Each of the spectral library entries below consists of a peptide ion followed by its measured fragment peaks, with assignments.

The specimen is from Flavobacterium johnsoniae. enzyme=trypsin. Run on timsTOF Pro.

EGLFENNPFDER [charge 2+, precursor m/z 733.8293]
226.084,38
231.102,24
282.148,32 <b3-H2O>
298.174,20
300.154,147 <b3>
304.161,170 <y2>
323.097,20
331.141,21
360.170,25
364.166,26
372.655,21
384.187,32
391.164,33 <internal-FEN>
401.221,47
404.161,35
411.185,20
412.139,28
414.195,68
419.219,227
429.213,46 <b4-H2O>
447.219,126 <b4>
466.198,21
470.197,46
472.246,46
480.224,27
488.209,43
500.242,22
505.209,24
510.175,27
513.231,63
534.332,19
549.246,60
558.259,52 <b5-H2O>
561.262,25
566.259,44 <y4>
567.239,68
568.736,26
575.252,43 <y9-H2O++>
600.266,25
603.277,25
610.245,34
613.317,23
618.289,50
629.278,30
632.790,32
641.295,27
645.288,121 <y5-H2O>
655.269,27
657.289,20
663.310,999 <y5>
664.304,44
669.798,29
671.313,41
672.255,21
673.286,124 <b6-NH3>
677.846,23
684.670,27
711.315,20
723.306,29
724.807,85
725.307,201 <precursor-NH3++>
729.350,34
741.317,69
743.306,38
746.429,20
748.340,24
759.324,44
760.316,87 <y6-NH3>
769.307,93
776.379,23
777.352,387 <y6>
786.320,35
788.330,32
804.356,94 <b7>
809.416,21
840.091,22
845.470,36
847.331,23
851.429,20
874.369,72 <y7-NH3>
891.391,594 <y7>
902.356,32
937.470,21
959.407,32
1002.415,34 <y8-H2O>
1003.416,134 <y8-NH3>
1018.060,19
1020.439,569 <y8>
1024.451,20
1030.511,20
1032.398,37
1049.471,23
1061.486,42
1151.496,188
1167.489,757 <y9>
1168.516,72
1236.632,27
1259.500,21
1431.621,168
1467.664,400
Chance of being right: 99%

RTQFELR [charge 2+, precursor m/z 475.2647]
288.202,42 <y2>
417.249,13 <y3>
457.746,22
466.193,19
488.268,12
505.276,13
516.262,15 <b4-NH3>
533.277,29 <b4>
557.186,12
564.315,22 <y4>
576.257,11
584.184,13
618.262,13
634.332,60 <a5>
645.297,35 <b5-NH3>
662.327,154 <b5>
672.285,11
675.352,18 <y5-NH3>
692.373,28 <y5>
693.385,10
701.333,23
710.286,10
730.393,14
747.415,42 <a6>
757.395,11 <b6-H2O>
775.412,21 <b6>
793.416,49 <y6>
802.286,17
887.484,23
890.481,19
907.508,12
912.368,10
932.492,125
932.922,13
949.520,999 <precursor>
Chance of being right: 99%